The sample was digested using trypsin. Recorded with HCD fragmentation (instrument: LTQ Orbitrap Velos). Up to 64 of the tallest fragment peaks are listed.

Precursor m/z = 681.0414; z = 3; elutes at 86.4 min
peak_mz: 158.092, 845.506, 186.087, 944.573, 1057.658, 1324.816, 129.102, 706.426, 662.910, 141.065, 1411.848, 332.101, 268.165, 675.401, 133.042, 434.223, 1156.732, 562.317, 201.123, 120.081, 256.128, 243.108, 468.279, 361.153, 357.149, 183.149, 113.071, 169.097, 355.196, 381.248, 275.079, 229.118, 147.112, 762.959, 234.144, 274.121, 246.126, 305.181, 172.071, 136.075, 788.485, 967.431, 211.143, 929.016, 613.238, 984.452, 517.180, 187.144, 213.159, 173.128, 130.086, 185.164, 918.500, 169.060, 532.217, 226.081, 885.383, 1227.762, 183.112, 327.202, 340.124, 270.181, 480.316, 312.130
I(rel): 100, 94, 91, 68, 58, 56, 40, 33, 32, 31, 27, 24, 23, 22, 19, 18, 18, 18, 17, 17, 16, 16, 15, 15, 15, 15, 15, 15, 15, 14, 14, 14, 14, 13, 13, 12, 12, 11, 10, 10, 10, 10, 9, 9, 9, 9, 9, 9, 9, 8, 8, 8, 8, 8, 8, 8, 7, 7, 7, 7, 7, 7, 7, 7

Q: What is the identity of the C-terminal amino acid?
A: Lysine, K.

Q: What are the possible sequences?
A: NAGNC(cam)LSPAVIVGLLKEASK (99%)

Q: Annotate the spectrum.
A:
- y1-H2O+, 129.102
- y1-NH3+, 130.086
- immonium C(cam), 133.042
- y1+, 147.112
- a2+, 158.092
- b2-NH3+, 169.060
- int PA, 169.097
- int GN, 172.071
- int LS-CO, 173.128
- int LS-H2O, 183.112
- int VI-CO, 185.164
- b2+, 186.087
- int LS, 201.123
- int VI, 213.159
- b3-NH3+, 226.081
- y2+, 234.144
- b3+, 243.108
- int C(cam)L-CO, 246.126
- int SPA, 256.128
- int PAV, 268.165
- int IVG, 270.181
- int C(cam)L, 274.121
- int NC(cam), 275.079
- y3+, 305.181
- int GNC(cam), 332.101
- b4-NH3+, 340.124
- int SPAV, 355.196
- b4+, 357.149
- int C(cam)LS, 361.153
- int PAVI, 381.248
- y4+, 434.223
- int PAVIV, 480.316
- b5+, 517.180
- y5+, 562.317
- b6-NH3+, 613.238
- y13++, 662.910
- y6+, 675.401
- y14++, 706.426
- y7+, 788.485
- y8+, 845.506
- b9+, 885.383
- y9+, 944.573
- b10-NH3+, 967.431
- b10+, 984.452
- y10+, 1057.658
- y11+, 1156.732
- y12+, 1227.762
- y13+, 1324.816
- y14+, 1411.848